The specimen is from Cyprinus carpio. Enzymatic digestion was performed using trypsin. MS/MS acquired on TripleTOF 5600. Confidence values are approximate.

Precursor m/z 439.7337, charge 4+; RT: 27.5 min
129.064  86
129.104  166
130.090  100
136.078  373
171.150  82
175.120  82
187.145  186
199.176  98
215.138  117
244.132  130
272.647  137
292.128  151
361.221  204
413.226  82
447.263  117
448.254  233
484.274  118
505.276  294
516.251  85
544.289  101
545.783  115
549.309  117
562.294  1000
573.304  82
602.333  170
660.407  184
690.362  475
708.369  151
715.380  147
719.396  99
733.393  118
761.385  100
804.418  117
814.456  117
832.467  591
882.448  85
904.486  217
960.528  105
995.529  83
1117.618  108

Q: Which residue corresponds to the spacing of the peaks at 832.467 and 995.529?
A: Here the gap is 163.062, a match for tyrosine (Y) with its residue mass of 163.063.

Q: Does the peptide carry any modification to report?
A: No modifications to list.

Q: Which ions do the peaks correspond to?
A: 175.120 is y1 +R, 361.221 is y3 +SV, 448.254 is y4 +S, 505.276 is y5 +G, 562.294 is y6 +G, 690.362 is y8 +GA, 761.385 is y9 +A, 549.309 is b6, 733.393 is b8 +PS, 832.467 is b9 +V, 995.529 is b10 +Y, 244.132 is y5-18^2+, 544.289 is y6-18, 272.647 is y6-18^2+, 715.380 is b8-18, 814.456 is b9-18, 129.064 is int. AG, 292.128 is int. YAG, 136.078 is immonium Y

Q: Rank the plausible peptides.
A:
1. IAVGHAPSVYAGAGGSSVR	99%

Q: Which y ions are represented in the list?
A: y1, y3, y4, y5, y6, y8 and y9.

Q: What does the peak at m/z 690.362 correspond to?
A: The m/z 690.362 peak is y8, meaning the last 8 residues (GAGGSSVR), charge 1+.